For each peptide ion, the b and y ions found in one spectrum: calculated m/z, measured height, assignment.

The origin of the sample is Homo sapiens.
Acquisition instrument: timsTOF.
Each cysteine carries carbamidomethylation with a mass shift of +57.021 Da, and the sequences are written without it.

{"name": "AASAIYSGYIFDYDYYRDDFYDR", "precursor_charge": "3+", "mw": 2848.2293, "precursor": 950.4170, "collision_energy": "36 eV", "ions": [[301.151,66,"b4"],[414.235,100,"b5"],[577.298,23,"b6"],[600.278,29,"y4"],[656.783,31,"y9^2+"],[664.330,20,"b7"],[721.352,24,"b8"],[853.342,31,"y12^2+"],[884.415,15,"b9"],[926.876,14,"y13^2+"],[983.418,33,"y14^2+"],[997.499,14,"b10"],[1064.950,27,"y15^2+"],[1093.461,59,"y16^2+"],[1125.487,15,"b19^2+"],[1136.977,41,"y17^2+"],[1218.508,94,"y18^2+"],[1275.050,12,"y19^2+"],[1310.569,20,"y20^2+"],[1312.559,12,"y9"],[1354.085,35,"y21^2+"]]}

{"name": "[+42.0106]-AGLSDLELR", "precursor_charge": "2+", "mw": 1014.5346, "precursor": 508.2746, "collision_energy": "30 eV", "ions": [[288.203,25,"y2"],[417.246,48,"y3"],[486.219,33,"b5"],[530.330,34,"y4"],[599.304,27,"b6"],[645.357,36,"y5"],[732.389,100,"y6"],[845.473,36,"y7"],[902.494,34,"y8"]]}

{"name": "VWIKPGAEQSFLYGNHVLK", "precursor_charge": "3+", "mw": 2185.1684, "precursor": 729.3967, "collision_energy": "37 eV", "ions": [[286.155,26,"b2"],[334.198,84,"y6^2+"],[399.239,72,"b3"],[472.272,23,"y8^2+"],[496.324,68,"y4"],[505.277,46,"b9^2+"],[545.806,58,"y9^2+"],[548.793,49,"b10^2+"],[589.322,68,"y10^2+"],[624.387,51,"b5"],[667.389,72,"y6"],[681.408,45,"b6"],[752.445,58,"b7"],[753.391,38,"y13^2+"],[830.428,91,"y15^2+"],[830.452,49,"y7"],[881.488,30,"b8"],[894.476,58,"y16^2+"],[914.462,36,"b16^2+"],[943.536,63,"y8"],[951.018,100,"y17^2+"],[1009.547,41,"b9"],[1044.057,68,"y18^2+"],[1090.604,49,"y9"],[1096.579,43,"b10"],[1177.636,55,"y10"],[1243.647,22,"b11"],[1434.738,23,"y12"]]}

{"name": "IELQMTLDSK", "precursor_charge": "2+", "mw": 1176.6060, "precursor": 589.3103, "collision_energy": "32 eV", "ions": [[243.134,79,"b2"],[349.172,60,"y3"],[484.277,23,"b4"],[563.304,81,"y5"],[615.317,40,"b5"],[694.344,100,"y6"],[716.365,18,"b6"],[822.403,36,"y7"],[935.487,89,"y8"],[1064.529,41,"y9"]]}

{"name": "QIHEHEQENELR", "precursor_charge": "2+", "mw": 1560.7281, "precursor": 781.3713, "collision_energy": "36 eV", "ions": [[288.203,55,"y2"],[379.209,100,"b3"],[508.251,63,"b4"],[531.289,42,"y4"],[645.310,29,"b5"],[660.331,86,"y5"],[774.353,57,"b6"],[788.390,29,"y6"],[902.411,27,"b7"],[917.432,55,"y7"],[1031.454,26,"b8"],[1054.491,31,"y8"],[1145.497,51,"b9"],[1183.534,26,"y9"],[1320.593,55,"y10"],[1387.624,47,"b11"]]}

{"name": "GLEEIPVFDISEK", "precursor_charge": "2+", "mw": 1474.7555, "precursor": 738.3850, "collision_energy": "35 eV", "ions": [[300.155,10,"b3"],[363.187,7,"y3"],[429.198,74,"b4"],[476.271,9,"y4"],[542.282,68,"b5"],[591.298,16,"y5"],[639.335,7,"b6"],[738.367,8,"y6"],[738.403,11,"b7"],[837.435,10,"y7"],[885.472,8,"b8"],[934.488,100,"y8"],[1047.572,58,"y9"],[1113.583,5,"b10"],[1176.615,7,"y10"],[1305.657,7,"y11"]]}

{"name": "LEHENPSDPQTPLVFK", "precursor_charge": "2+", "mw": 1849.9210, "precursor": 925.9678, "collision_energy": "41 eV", "ions": [[294.181,100,"y2"],[380.193,61,"b3"],[393.250,71,"y3"],[509.235,32,"b4"],[603.386,79,"y5"],[623.278,81,"b5"],[922.390,39,"b8"],[929.545,66,"y8"],[1147.501,46,"b10"],[1228.657,67,"y11"],[1471.743,41,"y13"]]}

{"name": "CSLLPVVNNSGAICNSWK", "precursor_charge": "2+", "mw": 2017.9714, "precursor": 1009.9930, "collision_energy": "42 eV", "ions": [[333.192,58,"y2"],[361.154,100,"b3"],[420.224,64,"y3"],[474.238,30,"b4"],[571.291,26,"b5"],[670.359,44,"b6"],[694.298,19,"y5"],[769.428,22,"b7"],[878.419,48,"y7"],[883.471,60,"b8"],[997.514,56,"b9"],[1022.472,42,"y9"],[1136.515,25,"y10"],[1250.558,32,"y11"],[1349.627,20,"y12"],[1448.695,41,"y13"],[1545.748,63,"y14"]]}